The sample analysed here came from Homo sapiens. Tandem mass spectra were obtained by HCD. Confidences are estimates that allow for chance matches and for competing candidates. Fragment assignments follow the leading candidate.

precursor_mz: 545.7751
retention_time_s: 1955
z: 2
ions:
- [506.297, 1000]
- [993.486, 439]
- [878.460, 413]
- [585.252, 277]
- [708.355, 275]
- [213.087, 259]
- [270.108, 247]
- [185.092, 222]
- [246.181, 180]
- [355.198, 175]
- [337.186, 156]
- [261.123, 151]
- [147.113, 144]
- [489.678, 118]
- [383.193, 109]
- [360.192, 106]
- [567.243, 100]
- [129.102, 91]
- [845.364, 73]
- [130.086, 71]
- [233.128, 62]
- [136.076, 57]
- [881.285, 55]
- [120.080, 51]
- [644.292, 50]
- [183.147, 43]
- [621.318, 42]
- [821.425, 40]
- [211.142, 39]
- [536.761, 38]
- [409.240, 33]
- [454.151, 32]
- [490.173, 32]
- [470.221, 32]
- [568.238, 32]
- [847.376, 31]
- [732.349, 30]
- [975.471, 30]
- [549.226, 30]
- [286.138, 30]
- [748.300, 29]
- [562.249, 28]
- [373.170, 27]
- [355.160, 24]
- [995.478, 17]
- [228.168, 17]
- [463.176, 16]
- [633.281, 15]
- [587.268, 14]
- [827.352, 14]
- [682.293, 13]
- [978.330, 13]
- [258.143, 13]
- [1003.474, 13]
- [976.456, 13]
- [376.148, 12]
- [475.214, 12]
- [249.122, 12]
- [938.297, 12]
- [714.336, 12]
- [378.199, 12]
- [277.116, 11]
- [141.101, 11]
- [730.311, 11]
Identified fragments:
ion	m/z
y1-H2O	129.102
y1-NH3	130.086
Imm-Y	136.076
y1	147.113
a2	185.092
b2	213.087
y2-H2O	228.168
internal-PY-CO	233.128
y2	246.181
internal-GLS	258.143
internal-PY	261.123
b3	270.108
internal-N[Deamidated]GL	286.138
a4	355.198
internal-PYV	360.192
internal-N[Deamidated]GLS	373.170
internal-DPY	376.148
b4	383.193
y3	409.240
b5	470.221
y4	506.297
p-H2O^2	536.761
b6-H2O	567.243
b6	585.252
y5	621.318
b7	682.293
y6	708.355
b8-H2O	827.352
b8	845.364
y8	878.460
y9-H2O	975.471
y9-NH3	976.456
y9	993.486
Putative IDs:
* PN[Deamidated]GLSDPYVK [0.99]
Theoretical neutral mass: 1089.5342 Da
Error: +1.3 ppm
Matched intensity: 83%
Backbone bonds with an ion: 9 of 9
Measured neutral mass: 1089.536 Da
Order not fixed by the main ion series: none